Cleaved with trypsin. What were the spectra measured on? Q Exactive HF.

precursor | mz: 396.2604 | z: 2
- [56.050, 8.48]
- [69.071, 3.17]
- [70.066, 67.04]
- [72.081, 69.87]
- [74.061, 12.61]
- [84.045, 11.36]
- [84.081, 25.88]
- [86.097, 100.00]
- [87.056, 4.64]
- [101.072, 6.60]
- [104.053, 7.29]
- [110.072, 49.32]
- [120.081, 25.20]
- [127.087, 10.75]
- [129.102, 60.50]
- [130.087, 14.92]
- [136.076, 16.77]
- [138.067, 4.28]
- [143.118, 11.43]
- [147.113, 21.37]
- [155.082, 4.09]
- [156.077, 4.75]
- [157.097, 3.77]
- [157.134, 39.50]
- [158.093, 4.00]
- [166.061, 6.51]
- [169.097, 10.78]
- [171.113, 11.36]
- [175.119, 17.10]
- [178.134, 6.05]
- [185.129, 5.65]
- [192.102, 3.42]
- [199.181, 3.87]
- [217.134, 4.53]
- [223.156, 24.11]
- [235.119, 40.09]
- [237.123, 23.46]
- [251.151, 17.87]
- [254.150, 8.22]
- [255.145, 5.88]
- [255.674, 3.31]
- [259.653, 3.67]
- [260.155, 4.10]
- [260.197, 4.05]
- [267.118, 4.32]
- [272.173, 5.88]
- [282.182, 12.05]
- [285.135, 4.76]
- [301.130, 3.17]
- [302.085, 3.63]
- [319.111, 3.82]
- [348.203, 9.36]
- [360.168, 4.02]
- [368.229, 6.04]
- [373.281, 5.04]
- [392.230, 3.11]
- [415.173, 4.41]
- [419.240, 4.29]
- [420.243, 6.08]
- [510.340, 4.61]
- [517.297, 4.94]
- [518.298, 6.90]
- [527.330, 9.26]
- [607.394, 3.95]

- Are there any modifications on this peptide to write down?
  No.

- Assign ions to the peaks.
  y(1) +K = 147.113 | y(2) +L = 260.197 | y(3) +L = 373.281 | b(2) +HI = 251.151 | b(3) +P = 348.203 | b(4) +A = 419.240 | y(1)-H2O = 129.102 | y(1)-NH3 = 130.087 | a(2) = 223.156 | internal-IPA = 282.182 | Imm-P = 70.066 | Imm-K-NH3 = 84.081 | Imm-L/I = 86.097 | Imm-H = 110.072

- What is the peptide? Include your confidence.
  HIPALLK
Posterior probability: 0.98

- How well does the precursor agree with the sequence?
  m/z (calc) = 396.2605; error = -0.3 ppm.

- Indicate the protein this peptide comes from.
  Oxidoreductase, NAD-binding Rossmann fold family protein (BN1321_60025, A0A0U1MWA7), residues 19 to 25 (not unique: other genes encoding it, 7).